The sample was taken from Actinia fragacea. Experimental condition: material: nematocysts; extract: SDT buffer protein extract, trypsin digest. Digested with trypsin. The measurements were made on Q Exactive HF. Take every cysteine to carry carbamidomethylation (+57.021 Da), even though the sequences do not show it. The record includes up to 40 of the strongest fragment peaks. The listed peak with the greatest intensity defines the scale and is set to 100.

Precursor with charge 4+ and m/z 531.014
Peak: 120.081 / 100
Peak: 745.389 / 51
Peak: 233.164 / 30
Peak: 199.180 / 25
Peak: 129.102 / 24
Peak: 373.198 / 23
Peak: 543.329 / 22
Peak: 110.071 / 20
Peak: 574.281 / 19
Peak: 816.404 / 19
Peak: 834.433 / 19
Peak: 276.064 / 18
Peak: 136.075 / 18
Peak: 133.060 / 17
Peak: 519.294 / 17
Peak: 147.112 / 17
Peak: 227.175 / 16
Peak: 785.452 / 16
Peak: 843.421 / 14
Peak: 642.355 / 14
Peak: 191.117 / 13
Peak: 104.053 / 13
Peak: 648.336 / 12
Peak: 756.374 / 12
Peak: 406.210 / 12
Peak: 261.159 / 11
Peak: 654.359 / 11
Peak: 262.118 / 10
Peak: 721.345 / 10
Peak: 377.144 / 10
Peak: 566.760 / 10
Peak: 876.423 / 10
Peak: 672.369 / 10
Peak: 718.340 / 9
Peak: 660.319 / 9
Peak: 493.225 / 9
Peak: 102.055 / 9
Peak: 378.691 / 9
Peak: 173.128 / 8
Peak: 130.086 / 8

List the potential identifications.
* IFNDPVHGHVEMPELCVK | firm

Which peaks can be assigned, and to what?
m/z 102.055: imm(E)
m/z 104.053: imm(M)
m/z 110.071: imm(H)
m/z 120.081: imm(F)
m/z 129.102: y1-H2O
m/z 130.086: y1-NH3
m/z 147.112: y1
m/z 233.164: a2
m/z 261.159: b2
m/z 262.118: internal-FN
m/z 373.198: y6 2+
m/z 377.144: internal-FND
m/z 406.210: y3
m/z 519.294: y4
m/z 648.336: y5
m/z 718.340: y12 2+
m/z 745.389: y6
m/z 816.404: y14 2+
m/z 876.423: y7

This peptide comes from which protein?
Deoxynucleoside triphosphate triphosphohydrolase SAMHD1-like (LOC116299490, A0A6P8IA25, Actinia tenebrosa), residues 9 to 26.